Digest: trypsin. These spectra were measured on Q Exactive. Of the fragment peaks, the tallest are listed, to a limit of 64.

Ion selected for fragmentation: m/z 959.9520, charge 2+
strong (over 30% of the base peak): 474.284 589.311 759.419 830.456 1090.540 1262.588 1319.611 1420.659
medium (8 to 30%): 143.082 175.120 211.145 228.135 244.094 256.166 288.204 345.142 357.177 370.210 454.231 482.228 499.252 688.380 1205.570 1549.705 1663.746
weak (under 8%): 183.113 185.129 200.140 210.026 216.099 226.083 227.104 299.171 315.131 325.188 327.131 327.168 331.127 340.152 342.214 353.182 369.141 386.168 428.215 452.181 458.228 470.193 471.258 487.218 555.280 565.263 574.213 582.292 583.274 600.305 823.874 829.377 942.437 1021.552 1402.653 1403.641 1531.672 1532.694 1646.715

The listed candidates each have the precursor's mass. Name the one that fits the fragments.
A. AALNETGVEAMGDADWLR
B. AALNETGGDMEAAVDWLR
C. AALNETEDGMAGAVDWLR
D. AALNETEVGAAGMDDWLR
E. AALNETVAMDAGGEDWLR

B, peptide AALNETGGDMEAAVDWLR.

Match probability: 99%
Annotated peaks: 143.082 b2+, 175.120 y1+, 185.129 int AL, 200.140 int LN-CO, 216.099 int TGG, 226.083 int NE-H2O, 228.135 int LN, 244.094 int NE, 256.166 b3+, 288.204 y2+, 299.171 int ALN, 327.131 int NET-H2O, 331.127 int TGGD, 342.214 a4+, 345.142 int NET, 353.182 b4-NH3+, 357.177 int LNE, 370.210 b4+, 428.215 int ALNE, 458.228 int LNET, 471.258 a5+, 474.284 y3+, 482.228 b5-NH3+, 499.252 b5+, 582.292 b6-H2O+, 583.274 b6-NH3+, 589.311 y4+, 600.305 b6+, 688.380 y5+, 759.419 y6+, 829.377 b9+, 830.456 y7+, 1090.540 y9+, 1205.570 y10+, 1262.588 y11+, 1319.611 y12+, 1402.653 y13-H2O+, 1403.641 y13-NH3+, 1420.659 y13+, 1549.705 y14+, 1646.715 y15-NH3+, 1663.746 y15+